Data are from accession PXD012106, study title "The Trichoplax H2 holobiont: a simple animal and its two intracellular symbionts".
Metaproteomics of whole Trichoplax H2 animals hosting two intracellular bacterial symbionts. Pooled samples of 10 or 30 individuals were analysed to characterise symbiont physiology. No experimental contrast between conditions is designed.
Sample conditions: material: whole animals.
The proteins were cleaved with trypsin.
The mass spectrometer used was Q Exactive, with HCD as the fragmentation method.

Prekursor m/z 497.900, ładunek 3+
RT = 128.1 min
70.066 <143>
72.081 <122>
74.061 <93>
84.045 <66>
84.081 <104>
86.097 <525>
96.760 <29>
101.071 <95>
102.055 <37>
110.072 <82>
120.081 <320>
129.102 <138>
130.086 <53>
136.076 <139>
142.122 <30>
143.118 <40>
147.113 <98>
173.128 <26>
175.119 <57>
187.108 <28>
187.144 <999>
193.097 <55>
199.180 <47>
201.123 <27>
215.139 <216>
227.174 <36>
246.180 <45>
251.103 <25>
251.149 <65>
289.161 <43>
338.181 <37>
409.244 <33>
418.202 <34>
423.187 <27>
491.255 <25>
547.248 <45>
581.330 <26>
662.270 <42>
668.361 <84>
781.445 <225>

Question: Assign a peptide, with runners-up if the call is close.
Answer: LHSPFFTDEENR
ID confidence: confident
Not ruled out: n/a

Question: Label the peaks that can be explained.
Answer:
70.07	imm. P
74.06	imm. T
84.05	imm. E-H2O
86.10	imm. L/I
102.06	imm. E
110.07	imm. H
120.08	imm. F
175.12	y1
251.15	b2
289.16	y2
338.18	b3
418.20	y3
547.25	y4
662.27	y5
Another precursor seems to contribute: TILSTAYVK [z=2] - y1 147.11, b2 215.14, y2 246.18, y3 409.24, y5 581.33, y6 668.36, y7 781.45